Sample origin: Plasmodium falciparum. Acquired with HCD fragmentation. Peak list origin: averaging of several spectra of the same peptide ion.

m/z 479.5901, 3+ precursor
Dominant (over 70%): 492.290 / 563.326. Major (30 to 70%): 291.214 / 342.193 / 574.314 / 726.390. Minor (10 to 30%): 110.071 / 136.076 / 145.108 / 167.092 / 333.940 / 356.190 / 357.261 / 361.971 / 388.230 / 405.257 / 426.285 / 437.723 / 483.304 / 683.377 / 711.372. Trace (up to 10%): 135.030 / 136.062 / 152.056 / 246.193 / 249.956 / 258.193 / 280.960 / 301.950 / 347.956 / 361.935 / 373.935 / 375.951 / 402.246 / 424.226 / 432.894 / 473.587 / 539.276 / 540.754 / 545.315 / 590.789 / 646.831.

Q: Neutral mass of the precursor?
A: In daltons, 1435.748, from (m/z − 1.00728) × 3.

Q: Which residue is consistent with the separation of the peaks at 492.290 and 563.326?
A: Measured gap 71.036 versus residue mass 71.037: a match to alanine (A).

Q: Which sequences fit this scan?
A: [iTRAQ4plex]-IVC[Carbamidomethyl]GHYASNK[iTRAQ4plex] (confidence 0.99)

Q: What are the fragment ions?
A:
m/z 110.07: imm H
m/z 136.08: imm Y
m/z 145.11: intact tag
m/z 258.19: b(1)+
m/z 291.21: y(1)+
m/z 356.19: b(5)++
m/z 357.26: b(2)+
m/z 388.23: y(2)-NH3+
m/z 405.26: y(2)+
m/z 437.72: b(6)++
m/z 473.59: precursor-H2O+++
m/z 492.29: y(3)+
m/z 540.75: y(8)++
m/z 545.32: y(4)-H2O+
m/z 563.33: y(4)+
m/z 574.31: b(4)+
m/z 683.38: a(5)+
m/z 711.37: b(5)+
m/z 726.39: y(5)+